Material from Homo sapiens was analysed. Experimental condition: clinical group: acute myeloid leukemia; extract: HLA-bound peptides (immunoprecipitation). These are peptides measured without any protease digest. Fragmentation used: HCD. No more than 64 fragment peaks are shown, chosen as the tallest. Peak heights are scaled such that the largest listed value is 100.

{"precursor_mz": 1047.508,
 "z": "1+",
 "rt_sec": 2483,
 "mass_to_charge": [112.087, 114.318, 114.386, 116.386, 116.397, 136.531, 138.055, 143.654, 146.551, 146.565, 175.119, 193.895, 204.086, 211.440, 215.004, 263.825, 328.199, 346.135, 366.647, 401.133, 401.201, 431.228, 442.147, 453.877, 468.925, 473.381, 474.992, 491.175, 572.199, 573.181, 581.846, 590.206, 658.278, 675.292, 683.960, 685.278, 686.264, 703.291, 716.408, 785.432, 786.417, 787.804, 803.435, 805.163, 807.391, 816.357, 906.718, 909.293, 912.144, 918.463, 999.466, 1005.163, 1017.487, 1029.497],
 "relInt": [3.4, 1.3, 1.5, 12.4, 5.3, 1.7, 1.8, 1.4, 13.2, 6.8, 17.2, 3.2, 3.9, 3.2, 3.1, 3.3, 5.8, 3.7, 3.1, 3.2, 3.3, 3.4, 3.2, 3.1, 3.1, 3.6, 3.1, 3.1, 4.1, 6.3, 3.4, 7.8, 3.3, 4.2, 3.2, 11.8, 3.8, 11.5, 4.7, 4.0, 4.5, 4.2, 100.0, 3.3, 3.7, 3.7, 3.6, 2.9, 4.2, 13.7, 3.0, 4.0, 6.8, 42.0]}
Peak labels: 175.119: y1; 716.408: y7; 803.435: y8; 918.463: y9; 590.206: b6; 703.291: b7; 785.432: y8-18; 786.417: y8-17; 572.199: b6-18; 573.181: b6-17; 685.278: b7-18; 686.264: b7-17; 675.292: a7; 1029.497: precursor-18; 346.135: internal SSGN; 112.087: imm. R-17
Best hit: EDSSGNLLGR
P(correct): 99%
Calculated mass: 1046.4993 Da
Backbone bonds with an ion: 6 of 9
Protein's organism: Homo sapiens